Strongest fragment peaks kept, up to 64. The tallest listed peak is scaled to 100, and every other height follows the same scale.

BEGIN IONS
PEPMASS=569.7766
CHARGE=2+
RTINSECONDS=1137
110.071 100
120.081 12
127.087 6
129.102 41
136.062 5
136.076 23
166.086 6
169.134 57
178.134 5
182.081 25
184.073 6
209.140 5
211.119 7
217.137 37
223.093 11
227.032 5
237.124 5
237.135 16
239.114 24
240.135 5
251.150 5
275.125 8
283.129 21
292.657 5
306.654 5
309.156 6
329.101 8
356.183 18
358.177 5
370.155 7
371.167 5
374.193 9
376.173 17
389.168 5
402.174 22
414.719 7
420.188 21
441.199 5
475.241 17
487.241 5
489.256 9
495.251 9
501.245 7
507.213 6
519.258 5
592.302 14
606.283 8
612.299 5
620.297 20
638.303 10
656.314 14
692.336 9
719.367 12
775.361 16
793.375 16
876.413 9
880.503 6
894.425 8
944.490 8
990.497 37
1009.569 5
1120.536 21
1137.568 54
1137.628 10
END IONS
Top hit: LMTHHVHTY (prob. 99%)
PTMs: none; Calculated monoisotopic mass: 1137.5389 Da; Mass error: -0.3 ppm; Cleavages seen: 7 of 8; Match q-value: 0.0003; Protein: ATP-dependent RNA helicase DDX18 (DDX18, Q9NVP1); Protein positions: 274-282; Protein's organism: Homo sapiens
What each peak is:
mz,ion
110.071,imm. H
136.076,imm. Y
182.081,y1
217.137,a2
283.129,y2
370.155,int(MTH)
374.193,int(HHV)
376.173,int(THH)
402.174,y3-H2O
420.188,y3
475.241,int(THHV)
501.245,y4-H2O
507.213,int(MTHH)
519.258,y4
592.302,a5
620.297,b5
638.303,y5-H2O
656.314,y5
719.367,b6
775.361,y6-H2O
793.375,y6
876.413,y7-H2O
894.425,y7

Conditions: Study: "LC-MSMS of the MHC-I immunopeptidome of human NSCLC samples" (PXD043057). Taxon: Homo sapiens. Sample details: material: lung tumor tissue; clinical group: non-small cell lung carcinoma; extract: MHC class I immunoprecipitation (W6/32), eluted peptides. Protease digestion: not performed. Instrument for these spectra: orbitrap.